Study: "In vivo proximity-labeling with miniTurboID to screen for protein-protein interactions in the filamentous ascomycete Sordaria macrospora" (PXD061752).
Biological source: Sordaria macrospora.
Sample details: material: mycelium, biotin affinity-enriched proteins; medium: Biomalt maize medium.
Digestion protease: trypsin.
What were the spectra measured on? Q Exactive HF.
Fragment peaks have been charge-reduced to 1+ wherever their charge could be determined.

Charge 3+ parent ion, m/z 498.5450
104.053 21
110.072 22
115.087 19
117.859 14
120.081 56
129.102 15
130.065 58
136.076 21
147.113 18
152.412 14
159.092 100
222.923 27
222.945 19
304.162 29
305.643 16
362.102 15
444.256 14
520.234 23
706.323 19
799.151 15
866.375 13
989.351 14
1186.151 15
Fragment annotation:
304.162,y2
520.234,y4
706.323,y5
362.102,b3
104.053,Imm-M
159.092,Imm-W
Candidate peptides:
1) MDDPTVEWSEER: probable, 90%
Mods: none; Elemental formula: C62H92N16O25S; Theoretical neutral mass: 1492.6140 Da; Cleavages seen: 4 of 11; Protein match: Elongation factor 1-alpha (SMACR_03426, A0A8S8ZCE2); Position in protein: 449-460; Species: Sordaria macrospora; Precursor neutral mass: 1492.613 Da; Residues whose order the peaks leave open: M1-D3, P4-E7, S9-E10, E11-R12